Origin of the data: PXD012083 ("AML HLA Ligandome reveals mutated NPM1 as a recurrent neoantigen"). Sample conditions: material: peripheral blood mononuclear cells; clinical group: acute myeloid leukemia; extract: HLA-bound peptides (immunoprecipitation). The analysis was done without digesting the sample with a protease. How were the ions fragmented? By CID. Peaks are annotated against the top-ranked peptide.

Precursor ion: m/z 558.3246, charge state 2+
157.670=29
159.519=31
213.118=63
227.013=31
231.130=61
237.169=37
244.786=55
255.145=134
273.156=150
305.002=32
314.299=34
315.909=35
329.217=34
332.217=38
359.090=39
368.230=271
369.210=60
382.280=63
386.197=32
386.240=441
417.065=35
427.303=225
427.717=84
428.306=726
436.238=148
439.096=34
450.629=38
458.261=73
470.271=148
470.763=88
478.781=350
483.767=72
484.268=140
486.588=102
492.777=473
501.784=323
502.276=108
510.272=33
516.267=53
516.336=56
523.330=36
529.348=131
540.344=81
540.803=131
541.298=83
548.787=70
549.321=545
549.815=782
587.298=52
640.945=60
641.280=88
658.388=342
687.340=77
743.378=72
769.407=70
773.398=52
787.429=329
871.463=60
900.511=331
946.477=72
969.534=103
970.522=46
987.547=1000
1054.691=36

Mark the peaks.
mz,ion
329.217,b3
427.717,b7-NH3++
436.238,b7++
458.261,b4
483.767,b8-H2O++
484.268,b8-NH3++
492.777,b8++
529.348,y4
549.321,parent-H2O++
549.815,parent-NH3++
587.298,b5
658.388,y5
787.429,y6
871.463,b7
900.511,y7
969.534,y8-H2O
970.522,y8-NH3
987.547,y8

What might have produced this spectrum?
{"KSIEERQLL": "near certain, 99%"}

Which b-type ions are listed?
b3, b4, b5, b7 and b8.

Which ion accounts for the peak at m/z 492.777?
The ion b8++ accounts for m/z 492.777: the first 8 residues (KSIEERQL), charge 2+.

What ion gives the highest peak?
That's y8 at m/z 987.547, in other words the last 8 residues (SIEERQLL), charge 1+.